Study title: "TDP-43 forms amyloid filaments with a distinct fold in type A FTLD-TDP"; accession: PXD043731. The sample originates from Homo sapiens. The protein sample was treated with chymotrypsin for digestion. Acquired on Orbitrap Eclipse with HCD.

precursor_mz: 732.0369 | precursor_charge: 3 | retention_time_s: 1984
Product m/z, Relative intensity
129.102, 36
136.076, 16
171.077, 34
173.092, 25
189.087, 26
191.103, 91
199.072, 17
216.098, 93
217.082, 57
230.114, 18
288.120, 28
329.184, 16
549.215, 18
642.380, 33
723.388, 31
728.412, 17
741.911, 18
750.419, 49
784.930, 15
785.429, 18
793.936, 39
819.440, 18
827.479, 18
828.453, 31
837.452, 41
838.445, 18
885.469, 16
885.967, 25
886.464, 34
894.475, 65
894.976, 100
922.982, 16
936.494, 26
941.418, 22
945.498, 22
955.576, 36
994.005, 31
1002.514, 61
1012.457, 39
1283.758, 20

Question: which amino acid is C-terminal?
Alanine (A)

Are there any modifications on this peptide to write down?
No, none to report.

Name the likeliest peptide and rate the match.
TNLKDRVKSLQTDSSNTDTA
How sure: 99%
Not ruled out: none found

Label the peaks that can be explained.
  191.103 y2
  216.098 b2
  329.184 b3
  728.412 b6
  827.479 b7
  955.576 b8
  1283.758 b11
  642.380 b11²⁺
  750.419 b13²⁺
  793.936 b14²⁺
  837.452 b15²⁺
  894.475 b16²⁺
  1002.514 b18²⁺
  173.092 y2-H2O
  288.120 y3-H2O
  199.072 b2-NH3
  741.911 b13-NH3²⁺
  784.930 b14-H2O²⁺
  785.429 b14-NH3²⁺
  828.453 b15-H2O²⁺
  885.469 b16-H2O²⁺
  885.967 b16-NH3²⁺
  994.005 b18-NH3²⁺
  189.087 internal TD-CO
  217.082 internal TD
  230.114 internal QT
  886.464 b16-NH3²⁺ isotope
  894.976 b16²⁺ isotope

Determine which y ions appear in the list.
y2.

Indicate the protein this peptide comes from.
ERC protein 2 (ERC2, O15083), residues 563 to 582.